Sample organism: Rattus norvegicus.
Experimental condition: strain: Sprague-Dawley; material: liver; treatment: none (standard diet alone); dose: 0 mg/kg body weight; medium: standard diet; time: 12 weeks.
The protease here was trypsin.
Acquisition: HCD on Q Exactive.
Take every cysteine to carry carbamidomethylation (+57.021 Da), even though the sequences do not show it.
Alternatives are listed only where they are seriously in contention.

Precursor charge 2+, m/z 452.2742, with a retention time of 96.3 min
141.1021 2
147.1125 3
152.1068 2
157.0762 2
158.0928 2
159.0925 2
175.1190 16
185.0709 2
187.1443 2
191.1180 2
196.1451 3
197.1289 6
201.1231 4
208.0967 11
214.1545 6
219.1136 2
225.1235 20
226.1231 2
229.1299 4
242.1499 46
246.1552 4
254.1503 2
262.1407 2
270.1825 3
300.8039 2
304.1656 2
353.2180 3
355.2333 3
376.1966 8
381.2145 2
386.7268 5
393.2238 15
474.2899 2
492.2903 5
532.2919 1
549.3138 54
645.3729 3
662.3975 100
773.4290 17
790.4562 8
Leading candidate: LQLGVFAR
Estimated confidence: 0.99
Also possible: -
PTMs: none
Precursor mass error: +0.1 ppm
Matched intensity: 85%
Backbone bonds with an ion: 7 of 7
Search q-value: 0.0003
Protein match: S-methylmethionine--homocysteine S-methyltransferase BHMT2 (Bhmt2, Q68FT5)
Location: 134-141
Protein's organism: Rattus norvegicus
Marked peaks:
y1 175.1190
y2 246.1552
y3 393.2238
y4 492.2903
y5 549.3138
y6 662.3975
y7 790.4562
b2 242.1499
b3 355.2333
y1-NH3 158.0928
y2-NH3 229.1299
y3-NH3 376.1966
y5-NH3 532.2919
y6-NH3 645.3729
y7-NH3 773.4290
b2-NH3 225.1235
a2 214.1545
FA-CO internal 191.1180
FA internal 219.1136
LGV internal 270.1825
GVF internal 304.1656